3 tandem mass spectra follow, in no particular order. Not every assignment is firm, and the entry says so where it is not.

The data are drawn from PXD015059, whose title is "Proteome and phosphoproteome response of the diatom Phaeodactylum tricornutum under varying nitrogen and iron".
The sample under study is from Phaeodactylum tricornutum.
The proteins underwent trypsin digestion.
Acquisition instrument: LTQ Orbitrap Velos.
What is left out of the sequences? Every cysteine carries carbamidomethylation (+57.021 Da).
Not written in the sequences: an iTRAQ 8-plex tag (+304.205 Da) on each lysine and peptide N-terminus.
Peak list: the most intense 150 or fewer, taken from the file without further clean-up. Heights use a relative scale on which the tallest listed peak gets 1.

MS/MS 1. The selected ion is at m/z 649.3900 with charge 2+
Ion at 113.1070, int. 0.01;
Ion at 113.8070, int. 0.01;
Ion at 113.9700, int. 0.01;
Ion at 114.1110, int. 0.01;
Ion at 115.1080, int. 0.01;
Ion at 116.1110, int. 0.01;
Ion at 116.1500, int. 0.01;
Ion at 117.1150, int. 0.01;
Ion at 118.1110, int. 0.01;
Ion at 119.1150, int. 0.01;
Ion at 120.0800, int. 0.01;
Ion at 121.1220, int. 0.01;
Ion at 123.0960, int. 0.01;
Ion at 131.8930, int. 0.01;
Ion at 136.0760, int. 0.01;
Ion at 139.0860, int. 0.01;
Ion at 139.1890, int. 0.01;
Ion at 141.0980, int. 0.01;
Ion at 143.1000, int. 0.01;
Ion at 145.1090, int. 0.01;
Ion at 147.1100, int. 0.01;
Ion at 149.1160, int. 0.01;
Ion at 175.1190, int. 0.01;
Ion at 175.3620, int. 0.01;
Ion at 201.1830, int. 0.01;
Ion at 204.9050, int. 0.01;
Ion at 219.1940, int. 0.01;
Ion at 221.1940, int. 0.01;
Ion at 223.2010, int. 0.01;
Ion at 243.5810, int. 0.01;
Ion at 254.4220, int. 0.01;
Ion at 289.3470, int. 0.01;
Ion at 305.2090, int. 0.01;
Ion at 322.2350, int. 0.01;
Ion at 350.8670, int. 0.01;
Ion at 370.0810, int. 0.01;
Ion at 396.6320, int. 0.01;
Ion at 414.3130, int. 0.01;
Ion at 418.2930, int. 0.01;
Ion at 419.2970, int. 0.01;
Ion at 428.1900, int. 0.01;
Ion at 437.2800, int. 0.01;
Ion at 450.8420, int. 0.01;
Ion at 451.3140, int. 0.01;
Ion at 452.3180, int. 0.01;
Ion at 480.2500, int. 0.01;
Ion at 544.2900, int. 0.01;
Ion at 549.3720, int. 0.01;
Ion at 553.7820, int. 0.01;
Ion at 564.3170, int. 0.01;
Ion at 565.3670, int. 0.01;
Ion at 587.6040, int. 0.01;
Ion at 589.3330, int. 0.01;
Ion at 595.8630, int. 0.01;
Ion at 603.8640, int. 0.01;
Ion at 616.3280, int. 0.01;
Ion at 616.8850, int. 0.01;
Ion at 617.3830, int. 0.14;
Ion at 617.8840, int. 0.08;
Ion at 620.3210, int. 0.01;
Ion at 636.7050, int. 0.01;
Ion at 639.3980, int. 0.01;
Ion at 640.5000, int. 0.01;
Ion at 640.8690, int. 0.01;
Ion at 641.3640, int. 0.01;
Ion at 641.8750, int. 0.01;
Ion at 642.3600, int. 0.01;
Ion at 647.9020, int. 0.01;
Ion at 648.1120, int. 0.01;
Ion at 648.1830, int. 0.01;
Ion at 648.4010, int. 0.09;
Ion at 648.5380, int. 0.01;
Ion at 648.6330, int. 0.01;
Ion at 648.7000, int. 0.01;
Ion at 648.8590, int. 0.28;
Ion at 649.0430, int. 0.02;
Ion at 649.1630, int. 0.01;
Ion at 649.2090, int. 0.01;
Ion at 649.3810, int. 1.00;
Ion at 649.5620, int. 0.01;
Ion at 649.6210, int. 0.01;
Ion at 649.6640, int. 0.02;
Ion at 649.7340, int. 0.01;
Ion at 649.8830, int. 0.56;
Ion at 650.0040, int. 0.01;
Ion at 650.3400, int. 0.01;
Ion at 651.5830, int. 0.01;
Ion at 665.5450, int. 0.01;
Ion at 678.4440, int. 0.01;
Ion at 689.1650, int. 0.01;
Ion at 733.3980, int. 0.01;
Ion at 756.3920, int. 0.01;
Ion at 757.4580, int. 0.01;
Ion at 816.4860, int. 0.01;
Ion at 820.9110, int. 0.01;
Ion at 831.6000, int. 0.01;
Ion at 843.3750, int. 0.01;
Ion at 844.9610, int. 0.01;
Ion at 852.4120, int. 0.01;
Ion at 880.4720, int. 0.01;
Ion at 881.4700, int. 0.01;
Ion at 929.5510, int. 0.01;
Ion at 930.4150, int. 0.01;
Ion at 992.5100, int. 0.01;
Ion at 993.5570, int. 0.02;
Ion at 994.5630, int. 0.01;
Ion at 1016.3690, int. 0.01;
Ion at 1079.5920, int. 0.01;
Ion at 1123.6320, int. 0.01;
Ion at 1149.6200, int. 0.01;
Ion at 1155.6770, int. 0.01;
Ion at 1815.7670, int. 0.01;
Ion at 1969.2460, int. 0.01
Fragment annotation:
* 175.1190 = y1 +R
* 620.3210 = y5
* 733.3980 = y6 +I
* 880.4720 = y7 +F
* 418.2930 = b1 +L
* 565.3670 = b2 +F
* 678.4440 = b3 +I
* 1123.6320 = b7
* 617.3830 = p-CH4SO^2+
* 640.8690 = p-NH3^2+
* 649.3810 = p^2+
* 305.2090 = tag ion
* 113.1070 = reporter ion
* 114.1110 = reporter ion
* 115.1080 = reporter ion
* 116.1110 = reporter ion
* 117.1150 = reporter ion
* 118.1110 = reporter ion
* 119.1150 = reporter ion
* 121.1220 = reporter ion
* 419.2970 = b1 M+1
* 617.8840 = p-CH4SO^2+ M+1
* 881.4700 = y7 M+1
ID: LFINM[Oxidation]IAR [0.30]

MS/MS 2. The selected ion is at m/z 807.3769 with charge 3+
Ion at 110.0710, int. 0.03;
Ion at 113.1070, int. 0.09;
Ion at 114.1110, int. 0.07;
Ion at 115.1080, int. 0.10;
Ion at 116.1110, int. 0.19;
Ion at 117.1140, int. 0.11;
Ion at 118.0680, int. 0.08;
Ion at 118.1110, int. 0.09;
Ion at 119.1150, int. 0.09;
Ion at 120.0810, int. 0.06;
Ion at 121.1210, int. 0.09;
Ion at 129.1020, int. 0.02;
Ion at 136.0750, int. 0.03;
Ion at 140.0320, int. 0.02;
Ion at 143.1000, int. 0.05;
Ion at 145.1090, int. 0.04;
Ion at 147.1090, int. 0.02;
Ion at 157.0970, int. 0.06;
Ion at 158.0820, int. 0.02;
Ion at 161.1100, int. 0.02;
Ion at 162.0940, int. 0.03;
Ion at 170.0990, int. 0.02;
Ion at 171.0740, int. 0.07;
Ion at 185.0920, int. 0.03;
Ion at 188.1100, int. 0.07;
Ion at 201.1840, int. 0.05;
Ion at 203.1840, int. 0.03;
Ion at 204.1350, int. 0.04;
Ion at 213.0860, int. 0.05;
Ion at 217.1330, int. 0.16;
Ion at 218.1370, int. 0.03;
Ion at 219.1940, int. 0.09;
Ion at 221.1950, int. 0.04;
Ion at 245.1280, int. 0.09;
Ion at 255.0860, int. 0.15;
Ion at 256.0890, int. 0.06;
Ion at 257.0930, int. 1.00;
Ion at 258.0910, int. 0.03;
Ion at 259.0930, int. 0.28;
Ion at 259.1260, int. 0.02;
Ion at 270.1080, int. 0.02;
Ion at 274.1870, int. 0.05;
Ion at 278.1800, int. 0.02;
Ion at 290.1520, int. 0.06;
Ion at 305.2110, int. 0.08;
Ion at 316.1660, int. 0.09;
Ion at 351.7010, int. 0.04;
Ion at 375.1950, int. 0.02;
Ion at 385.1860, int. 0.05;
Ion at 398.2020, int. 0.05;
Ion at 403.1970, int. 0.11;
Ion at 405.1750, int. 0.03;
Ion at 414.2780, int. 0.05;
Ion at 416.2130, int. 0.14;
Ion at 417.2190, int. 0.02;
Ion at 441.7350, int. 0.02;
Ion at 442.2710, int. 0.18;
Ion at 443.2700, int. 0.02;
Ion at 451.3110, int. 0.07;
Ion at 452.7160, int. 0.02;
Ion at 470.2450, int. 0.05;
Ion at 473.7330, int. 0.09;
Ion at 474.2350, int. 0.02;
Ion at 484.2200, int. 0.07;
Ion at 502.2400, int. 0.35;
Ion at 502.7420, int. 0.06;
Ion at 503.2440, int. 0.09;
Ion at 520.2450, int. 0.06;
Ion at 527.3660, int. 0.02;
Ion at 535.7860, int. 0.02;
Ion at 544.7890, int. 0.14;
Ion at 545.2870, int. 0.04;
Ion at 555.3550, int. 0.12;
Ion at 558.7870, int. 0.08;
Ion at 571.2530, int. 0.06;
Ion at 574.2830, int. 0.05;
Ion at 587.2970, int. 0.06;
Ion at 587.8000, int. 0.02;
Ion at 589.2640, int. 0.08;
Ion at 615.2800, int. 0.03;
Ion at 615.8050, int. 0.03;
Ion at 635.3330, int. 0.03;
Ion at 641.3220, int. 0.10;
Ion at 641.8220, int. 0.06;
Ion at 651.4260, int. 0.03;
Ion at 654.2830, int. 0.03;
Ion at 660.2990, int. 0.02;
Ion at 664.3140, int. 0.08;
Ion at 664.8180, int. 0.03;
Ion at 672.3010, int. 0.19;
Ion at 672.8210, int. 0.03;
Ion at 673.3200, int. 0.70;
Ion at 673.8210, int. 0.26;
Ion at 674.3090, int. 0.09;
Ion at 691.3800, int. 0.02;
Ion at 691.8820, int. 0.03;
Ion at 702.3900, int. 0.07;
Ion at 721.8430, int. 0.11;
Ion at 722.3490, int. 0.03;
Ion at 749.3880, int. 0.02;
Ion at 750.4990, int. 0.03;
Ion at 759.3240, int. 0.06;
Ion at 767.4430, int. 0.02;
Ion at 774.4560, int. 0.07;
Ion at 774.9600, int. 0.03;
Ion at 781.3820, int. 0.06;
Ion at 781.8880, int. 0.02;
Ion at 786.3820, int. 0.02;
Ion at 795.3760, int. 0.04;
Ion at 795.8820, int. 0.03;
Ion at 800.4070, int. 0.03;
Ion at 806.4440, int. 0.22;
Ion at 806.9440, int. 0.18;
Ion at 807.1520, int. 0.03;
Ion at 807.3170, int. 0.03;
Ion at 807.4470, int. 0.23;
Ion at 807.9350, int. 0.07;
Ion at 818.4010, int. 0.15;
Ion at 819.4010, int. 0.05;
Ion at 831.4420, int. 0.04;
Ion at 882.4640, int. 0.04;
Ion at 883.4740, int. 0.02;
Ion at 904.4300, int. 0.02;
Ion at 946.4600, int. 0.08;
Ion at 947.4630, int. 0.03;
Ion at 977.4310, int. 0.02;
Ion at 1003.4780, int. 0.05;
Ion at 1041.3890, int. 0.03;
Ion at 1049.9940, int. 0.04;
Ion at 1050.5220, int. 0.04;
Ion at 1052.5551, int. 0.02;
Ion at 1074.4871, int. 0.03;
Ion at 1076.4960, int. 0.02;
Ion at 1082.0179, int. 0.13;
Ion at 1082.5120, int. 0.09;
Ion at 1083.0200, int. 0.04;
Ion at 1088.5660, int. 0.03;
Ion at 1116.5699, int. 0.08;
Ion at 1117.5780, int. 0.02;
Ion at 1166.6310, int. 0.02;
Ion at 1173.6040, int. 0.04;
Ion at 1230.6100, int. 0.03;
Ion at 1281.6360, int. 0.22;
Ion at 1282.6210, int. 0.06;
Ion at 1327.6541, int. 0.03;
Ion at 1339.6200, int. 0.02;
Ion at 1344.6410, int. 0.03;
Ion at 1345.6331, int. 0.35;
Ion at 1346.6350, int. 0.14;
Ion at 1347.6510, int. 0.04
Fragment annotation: -
ID: unassigned

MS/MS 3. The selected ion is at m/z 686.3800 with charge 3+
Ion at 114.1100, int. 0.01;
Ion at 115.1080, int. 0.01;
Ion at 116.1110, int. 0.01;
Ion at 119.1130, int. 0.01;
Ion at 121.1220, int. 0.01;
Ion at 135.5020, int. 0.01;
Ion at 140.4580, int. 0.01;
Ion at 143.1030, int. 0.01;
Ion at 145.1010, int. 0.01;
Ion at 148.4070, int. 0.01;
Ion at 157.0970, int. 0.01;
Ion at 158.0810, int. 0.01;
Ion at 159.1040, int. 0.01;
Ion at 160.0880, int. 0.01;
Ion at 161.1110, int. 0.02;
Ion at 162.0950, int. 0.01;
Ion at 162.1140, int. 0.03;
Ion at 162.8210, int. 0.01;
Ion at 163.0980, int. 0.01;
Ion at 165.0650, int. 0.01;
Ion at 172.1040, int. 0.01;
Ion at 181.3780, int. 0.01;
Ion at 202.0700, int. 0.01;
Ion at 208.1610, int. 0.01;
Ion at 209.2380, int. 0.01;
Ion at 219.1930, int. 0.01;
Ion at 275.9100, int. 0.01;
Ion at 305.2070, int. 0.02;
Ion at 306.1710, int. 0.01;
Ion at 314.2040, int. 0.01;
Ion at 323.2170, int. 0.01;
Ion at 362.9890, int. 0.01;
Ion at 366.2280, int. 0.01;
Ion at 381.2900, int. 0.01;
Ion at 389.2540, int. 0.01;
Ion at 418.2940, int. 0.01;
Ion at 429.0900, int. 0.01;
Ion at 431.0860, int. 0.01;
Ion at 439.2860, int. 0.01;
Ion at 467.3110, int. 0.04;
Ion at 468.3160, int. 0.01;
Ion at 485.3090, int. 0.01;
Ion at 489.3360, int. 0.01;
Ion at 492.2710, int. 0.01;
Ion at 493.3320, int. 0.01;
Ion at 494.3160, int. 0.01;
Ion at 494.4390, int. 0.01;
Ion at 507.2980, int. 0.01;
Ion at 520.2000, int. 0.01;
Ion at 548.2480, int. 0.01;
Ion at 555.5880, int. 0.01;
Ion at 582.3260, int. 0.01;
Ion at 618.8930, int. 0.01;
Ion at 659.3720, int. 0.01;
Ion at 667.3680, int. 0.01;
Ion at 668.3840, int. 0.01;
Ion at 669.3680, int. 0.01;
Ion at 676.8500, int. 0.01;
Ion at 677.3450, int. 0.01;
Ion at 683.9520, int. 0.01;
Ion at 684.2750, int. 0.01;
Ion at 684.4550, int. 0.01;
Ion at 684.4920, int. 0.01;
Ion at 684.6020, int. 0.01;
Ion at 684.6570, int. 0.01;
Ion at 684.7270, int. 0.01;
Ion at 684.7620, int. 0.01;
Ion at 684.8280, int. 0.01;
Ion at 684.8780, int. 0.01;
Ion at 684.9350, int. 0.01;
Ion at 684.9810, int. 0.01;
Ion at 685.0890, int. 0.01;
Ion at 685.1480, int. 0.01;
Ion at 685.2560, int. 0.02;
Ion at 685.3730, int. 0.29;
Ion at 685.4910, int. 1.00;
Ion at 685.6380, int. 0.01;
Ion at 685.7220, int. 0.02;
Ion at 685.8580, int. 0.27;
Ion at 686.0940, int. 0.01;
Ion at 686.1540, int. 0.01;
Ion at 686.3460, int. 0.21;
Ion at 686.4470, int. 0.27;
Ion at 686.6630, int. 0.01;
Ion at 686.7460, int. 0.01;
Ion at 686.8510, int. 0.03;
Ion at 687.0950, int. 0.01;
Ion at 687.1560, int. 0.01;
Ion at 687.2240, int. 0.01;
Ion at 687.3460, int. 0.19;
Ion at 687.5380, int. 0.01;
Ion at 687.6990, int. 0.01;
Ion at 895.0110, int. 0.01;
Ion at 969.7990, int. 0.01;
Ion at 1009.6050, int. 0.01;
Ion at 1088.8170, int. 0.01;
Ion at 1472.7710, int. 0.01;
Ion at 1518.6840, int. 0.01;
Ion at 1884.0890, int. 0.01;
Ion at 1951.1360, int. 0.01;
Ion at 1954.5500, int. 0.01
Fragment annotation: -
ID: unknown